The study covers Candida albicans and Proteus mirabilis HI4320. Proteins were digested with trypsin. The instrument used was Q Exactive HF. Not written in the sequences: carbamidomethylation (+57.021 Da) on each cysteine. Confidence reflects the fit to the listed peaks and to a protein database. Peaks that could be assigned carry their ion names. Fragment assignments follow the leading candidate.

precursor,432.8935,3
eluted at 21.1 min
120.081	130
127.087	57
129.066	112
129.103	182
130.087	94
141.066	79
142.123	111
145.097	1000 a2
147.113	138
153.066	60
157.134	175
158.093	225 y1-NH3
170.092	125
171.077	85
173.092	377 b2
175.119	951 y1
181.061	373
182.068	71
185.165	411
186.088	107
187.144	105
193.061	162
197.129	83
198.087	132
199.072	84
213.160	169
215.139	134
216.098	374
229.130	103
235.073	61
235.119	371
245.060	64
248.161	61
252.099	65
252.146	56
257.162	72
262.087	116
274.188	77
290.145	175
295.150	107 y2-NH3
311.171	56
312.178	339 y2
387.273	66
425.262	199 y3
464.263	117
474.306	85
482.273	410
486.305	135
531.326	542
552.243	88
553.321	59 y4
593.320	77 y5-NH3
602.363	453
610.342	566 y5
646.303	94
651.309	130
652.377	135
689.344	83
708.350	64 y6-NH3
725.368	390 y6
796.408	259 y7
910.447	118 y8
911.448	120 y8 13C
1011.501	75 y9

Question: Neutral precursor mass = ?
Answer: Applying (m/z − 1.00728) × 3 yields 1295.659 Da.

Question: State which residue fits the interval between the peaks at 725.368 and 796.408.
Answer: Gap of 71.040 observed, consistent with residue mass 71.037 for alanine (A).

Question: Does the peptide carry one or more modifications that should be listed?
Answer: Yes. To be listed: deamidation on N7.

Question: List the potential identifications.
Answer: TAITNAN[Deamidated]GQIHR
Match confidence: near certain, 99%

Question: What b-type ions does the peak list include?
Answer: b2.